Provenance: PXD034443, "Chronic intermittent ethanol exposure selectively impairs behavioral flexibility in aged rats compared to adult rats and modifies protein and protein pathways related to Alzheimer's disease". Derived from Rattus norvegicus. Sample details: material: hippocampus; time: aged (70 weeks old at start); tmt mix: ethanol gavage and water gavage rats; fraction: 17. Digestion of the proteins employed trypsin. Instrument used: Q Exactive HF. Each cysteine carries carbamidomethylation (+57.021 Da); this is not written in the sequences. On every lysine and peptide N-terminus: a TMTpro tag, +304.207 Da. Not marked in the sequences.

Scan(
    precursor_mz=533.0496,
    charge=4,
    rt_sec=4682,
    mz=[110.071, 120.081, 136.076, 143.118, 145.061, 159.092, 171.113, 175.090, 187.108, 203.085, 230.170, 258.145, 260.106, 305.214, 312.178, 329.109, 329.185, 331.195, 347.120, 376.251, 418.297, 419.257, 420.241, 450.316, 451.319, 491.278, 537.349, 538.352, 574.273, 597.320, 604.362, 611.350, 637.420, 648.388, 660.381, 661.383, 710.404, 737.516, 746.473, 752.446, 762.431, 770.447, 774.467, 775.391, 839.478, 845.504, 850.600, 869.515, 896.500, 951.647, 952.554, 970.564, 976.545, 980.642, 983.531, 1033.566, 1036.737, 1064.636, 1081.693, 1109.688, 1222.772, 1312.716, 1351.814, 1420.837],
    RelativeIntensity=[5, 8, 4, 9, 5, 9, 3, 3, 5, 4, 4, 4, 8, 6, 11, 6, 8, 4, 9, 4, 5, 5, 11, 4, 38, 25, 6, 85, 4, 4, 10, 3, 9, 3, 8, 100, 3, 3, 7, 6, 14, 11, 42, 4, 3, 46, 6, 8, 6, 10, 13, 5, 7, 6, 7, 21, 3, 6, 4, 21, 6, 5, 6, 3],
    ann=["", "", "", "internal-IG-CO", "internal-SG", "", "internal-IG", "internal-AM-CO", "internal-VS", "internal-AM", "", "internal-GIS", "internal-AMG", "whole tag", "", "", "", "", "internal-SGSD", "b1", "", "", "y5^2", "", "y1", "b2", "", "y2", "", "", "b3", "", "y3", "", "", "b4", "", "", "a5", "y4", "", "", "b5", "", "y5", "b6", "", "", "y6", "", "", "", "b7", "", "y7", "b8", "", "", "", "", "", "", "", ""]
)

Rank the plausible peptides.
ADIGIAMGISGSDVSK 99%

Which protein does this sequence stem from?
Sodium/potassium-transporting ATPase subunit alpha-2 (Atp1a2, P06686), residues 725 to 740.

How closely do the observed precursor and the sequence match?
Theoretical m/z 533.0497; mass error -0.1 ppm.

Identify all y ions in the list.
y1, y2, y3, y4, y5, y6 and y7.